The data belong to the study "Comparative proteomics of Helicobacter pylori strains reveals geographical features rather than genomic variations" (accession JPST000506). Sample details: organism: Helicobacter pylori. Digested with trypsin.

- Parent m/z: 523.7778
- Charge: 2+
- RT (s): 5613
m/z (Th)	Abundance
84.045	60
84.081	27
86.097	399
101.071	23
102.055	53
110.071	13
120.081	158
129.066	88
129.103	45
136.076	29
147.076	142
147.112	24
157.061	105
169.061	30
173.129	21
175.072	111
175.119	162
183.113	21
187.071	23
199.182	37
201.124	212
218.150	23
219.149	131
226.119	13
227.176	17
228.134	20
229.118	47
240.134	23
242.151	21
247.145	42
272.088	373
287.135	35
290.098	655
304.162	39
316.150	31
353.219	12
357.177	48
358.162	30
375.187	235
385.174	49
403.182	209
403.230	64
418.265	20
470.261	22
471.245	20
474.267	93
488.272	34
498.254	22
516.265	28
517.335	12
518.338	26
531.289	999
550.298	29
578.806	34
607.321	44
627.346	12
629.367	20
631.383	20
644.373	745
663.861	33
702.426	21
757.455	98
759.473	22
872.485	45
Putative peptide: SSDILGAVER
ID confidence: 0.99
Matched intensity: 84%
Bonds covered: 8 of 9
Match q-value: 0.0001
Stretches of unproven order: none
Peak identities: 84.05 is Imm-E-H2O; 86.10 is Imm-L/I; 101.07 is internal-GA-CO; 102.06 is Imm-E; 129.07 is internal-GA; 147.08 is a2; 157.06 is b2-H2O; 175.07 is b2; 175.12 is y1; 199.18 is internal-IL-CO; 201.12 is internal-DI-CO; 227.18 is internal-IL; 228.13 is internal-GAV; 229.12 is internal-DI; 242.15 is internal-LGA; 272.09 is b3-H2O; 287.14 is y2-NH3; 290.10 is b3; 304.16 is y2; 316.15 is internal-SDI; 357.18 is internal-GAVE; 375.19 is a4; 385.17 is b4-H2O; 403.18 is b4; 403.23 is y3; 474.27 is y4; 488.27 is a5; 498.25 is b5-H2O; 516.27 is b5; 531.29 is y5; 627.35 is y6-NH3; 644.37 is y6; 757.46 is y7; 872.49 is y8